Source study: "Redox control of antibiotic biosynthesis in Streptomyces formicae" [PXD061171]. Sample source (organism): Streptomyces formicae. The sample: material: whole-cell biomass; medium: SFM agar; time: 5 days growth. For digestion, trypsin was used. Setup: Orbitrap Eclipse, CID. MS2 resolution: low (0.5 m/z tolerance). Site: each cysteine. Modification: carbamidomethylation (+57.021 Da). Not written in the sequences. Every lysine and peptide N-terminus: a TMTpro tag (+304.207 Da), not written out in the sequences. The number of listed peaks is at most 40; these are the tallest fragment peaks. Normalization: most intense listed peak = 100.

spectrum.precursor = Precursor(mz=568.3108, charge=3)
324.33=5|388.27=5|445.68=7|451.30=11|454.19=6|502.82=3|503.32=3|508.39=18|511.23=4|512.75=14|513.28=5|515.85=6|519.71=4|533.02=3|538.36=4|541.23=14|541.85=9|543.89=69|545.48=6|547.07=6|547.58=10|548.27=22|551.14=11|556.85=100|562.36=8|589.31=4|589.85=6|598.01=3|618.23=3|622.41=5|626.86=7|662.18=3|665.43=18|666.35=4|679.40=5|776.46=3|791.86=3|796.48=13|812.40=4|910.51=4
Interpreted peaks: y1 451.30 | y2 508.39 | y3 622.41 | y4 679.40 | y6++ 454.19 | y7++ 519.71 | b4 665.43 | b5 796.48 | b6 910.51 | b7++ 512.75 | b8++ 541.23 | b10++ 626.86 | y5-NH3 776.46 | b3-H2O 548.27 | a3 538.36 | b4 13C 666.35
Proposed peptides:
1. GGFVMNNGNGK - 99%
Modified residues: only the fixed ones
Formula: C61[13C]14H121N17[15N]4O21S
Monoisotopic mass: 1701.9118 Da
Precursor error: -0.7 ppm
Bonds covered: 7 of 10
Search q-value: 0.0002
Protein match: D-alanyl-D-alanine carboxypeptidase (KY5_4136c, A0A291QCF1)
Location: 45-55
Observed mass: 1701.911 Da